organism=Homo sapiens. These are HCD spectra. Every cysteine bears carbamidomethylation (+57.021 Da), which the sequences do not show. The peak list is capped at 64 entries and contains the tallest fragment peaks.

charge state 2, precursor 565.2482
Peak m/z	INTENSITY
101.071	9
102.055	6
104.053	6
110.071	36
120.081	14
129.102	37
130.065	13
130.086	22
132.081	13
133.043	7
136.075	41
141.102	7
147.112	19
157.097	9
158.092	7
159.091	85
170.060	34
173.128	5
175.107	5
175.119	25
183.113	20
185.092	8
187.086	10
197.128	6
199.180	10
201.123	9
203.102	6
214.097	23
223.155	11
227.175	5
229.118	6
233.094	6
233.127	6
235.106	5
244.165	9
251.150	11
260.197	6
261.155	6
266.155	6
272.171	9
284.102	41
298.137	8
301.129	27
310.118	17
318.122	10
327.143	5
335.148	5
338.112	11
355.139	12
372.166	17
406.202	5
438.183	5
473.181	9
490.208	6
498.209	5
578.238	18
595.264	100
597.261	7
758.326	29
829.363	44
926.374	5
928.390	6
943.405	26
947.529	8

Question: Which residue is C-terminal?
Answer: Arginine, i.e. R.

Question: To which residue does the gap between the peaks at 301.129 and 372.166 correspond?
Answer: Peak-to-peak difference 71.037; matches alanine (A), residue mass 71.037.

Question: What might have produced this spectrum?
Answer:
1. WNAYPYCR, probability 99%

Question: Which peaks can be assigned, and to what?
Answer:
immonium C(cam) 133.043
immonium Y 136.075
y1-NH3 158.092
immonium W 159.091
y1 175.119
internal-AY 235.106
b2-NH3 284.102
y4++ 298.137
b2 301.129
y2-NH3 318.122
y2 335.148
b3-NH3 355.139
b3 372.166
y3 498.209
y4-NH3 578.238
y4 595.264
y5 758.326
y6 829.363
y7-NH3 926.374
y7 943.405

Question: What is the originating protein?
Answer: Phosphatidylinositol transfer protein beta isoform (PITPNB, P48739), residues 88 to 95; it is shared, with other genes numbering 1.

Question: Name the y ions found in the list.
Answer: y1, y2, y3, y4, y5, y6 and y7.

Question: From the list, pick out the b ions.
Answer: b2 and b3.